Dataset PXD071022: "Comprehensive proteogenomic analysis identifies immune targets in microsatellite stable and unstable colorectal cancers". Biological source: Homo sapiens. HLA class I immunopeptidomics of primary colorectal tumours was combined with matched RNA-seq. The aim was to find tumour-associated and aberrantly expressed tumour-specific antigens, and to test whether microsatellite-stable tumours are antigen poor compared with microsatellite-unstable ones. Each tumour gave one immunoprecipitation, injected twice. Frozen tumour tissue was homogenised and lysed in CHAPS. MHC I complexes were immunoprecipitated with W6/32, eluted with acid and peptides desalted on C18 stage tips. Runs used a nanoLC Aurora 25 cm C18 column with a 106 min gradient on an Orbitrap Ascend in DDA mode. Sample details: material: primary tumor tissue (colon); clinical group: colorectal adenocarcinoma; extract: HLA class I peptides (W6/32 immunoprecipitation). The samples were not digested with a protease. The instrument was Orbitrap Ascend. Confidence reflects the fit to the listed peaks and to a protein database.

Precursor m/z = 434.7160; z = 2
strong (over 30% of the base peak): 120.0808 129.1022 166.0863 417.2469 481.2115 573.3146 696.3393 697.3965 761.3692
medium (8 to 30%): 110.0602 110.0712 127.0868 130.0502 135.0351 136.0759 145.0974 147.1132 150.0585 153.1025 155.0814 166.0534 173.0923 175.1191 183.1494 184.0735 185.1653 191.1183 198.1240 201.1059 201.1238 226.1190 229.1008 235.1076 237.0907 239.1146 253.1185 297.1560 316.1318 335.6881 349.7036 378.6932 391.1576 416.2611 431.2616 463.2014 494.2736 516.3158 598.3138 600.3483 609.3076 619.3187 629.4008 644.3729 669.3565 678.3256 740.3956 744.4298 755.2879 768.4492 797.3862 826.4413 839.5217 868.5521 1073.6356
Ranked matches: {"ATSKPMSF": "near certain"}
Modified residues: none; Elemental formula: C38H61N9O12S; Monoisotopic mass: 867.4160 Da; Share of listed intensity explained: 35%; Backbone bonds with an ion: 6 of 7; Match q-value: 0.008; Taxon: Homo sapiens; Measured neutral mass: 867.417 Da; Order taken from the database: P5-M6
What each peak is: immonium F at 120.0808, a2 at 145.0974, b2-18 at 155.0814, y1 at 166.0863, b2 at 173.0923, y2-18 at 235.1076, y2 at 253.1185, int PMS at 316.1318, y4-18 at 463.2014, y4 at 481.2115, y5 at 609.3076, y6-18 at 678.3256, y6 at 696.3393, y7 at 797.3862
Probably mixed in: KVISKDLVIER (3+, m/z 433.94): y1 at 175.1191, y3 at 417.2469, y4 at 516.3158, y5 at 629.4008, y6 at 744.4298